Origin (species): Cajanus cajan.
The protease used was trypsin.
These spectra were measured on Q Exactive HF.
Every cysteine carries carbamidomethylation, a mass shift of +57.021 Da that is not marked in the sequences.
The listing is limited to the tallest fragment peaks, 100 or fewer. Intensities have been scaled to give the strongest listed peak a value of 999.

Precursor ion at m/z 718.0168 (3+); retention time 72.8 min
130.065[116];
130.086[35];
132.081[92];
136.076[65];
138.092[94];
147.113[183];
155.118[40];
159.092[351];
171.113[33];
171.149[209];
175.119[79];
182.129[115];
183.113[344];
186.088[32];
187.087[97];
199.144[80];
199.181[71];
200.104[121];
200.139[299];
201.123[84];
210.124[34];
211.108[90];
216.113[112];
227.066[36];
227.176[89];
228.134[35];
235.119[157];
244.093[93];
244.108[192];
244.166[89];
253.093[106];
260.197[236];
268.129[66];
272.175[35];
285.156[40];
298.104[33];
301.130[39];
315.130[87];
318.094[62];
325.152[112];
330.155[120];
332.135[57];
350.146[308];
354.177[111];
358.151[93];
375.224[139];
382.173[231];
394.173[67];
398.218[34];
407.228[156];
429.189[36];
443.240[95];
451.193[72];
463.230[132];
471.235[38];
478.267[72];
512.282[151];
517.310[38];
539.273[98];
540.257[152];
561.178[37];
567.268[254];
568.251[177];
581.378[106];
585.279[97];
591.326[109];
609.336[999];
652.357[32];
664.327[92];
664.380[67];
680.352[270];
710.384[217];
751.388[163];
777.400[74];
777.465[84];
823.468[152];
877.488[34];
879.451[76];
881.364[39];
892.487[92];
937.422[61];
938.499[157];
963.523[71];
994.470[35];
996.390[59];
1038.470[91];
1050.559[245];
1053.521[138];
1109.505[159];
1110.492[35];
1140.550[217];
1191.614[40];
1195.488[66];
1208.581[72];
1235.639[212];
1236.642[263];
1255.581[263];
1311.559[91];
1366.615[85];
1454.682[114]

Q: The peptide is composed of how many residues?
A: The peptide is 20 residues long.

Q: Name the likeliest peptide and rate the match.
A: QVGGGWLAQDSDDLTPHDIK
Confidence: confident

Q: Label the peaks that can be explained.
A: 147.113: y1 | 260.197: y2 | 375.224: y3 | 512.282: y4 | 609.336: y5 | 710.384: y6 | 823.468: y7 | 938.499: y8 | 1053.521: y9 | 1140.550: y10 | 1255.581: y11 | 1454.682: y13 | 228.134: b2 | 285.156: b3 | 585.279: b6 | 130.086: y1-NH3 | 591.326: y5-H2O | 1366.615: y12-NH3 | 210.124: b2-H2O | 211.108: b2-NH3 | 268.129: b3-NH3 | 325.152: b4-NH3 | 382.173: b5-NH3 | 567.268: b6-H2O | 568.251: b6-NH3 | 680.352: b7-H2O | 751.388: b8-H2O | 879.451: b9-H2O | 994.470: b10-H2O | 1311.559: b13-H2O | 200.139: a2 | 200.104: internal AQ | 216.113: internal GW-CO | 235.119: internal PH | 244.093: internal QD | 244.108: internal GW | 253.093: internal HD | 301.130: internal GGW | 315.130: internal AQD | 318.094: internal DSD | 350.146: internal PHD | 358.151: internal GGGW | 451.193: internal TPHD | 463.230: internal PHDI | 159.092: imm. W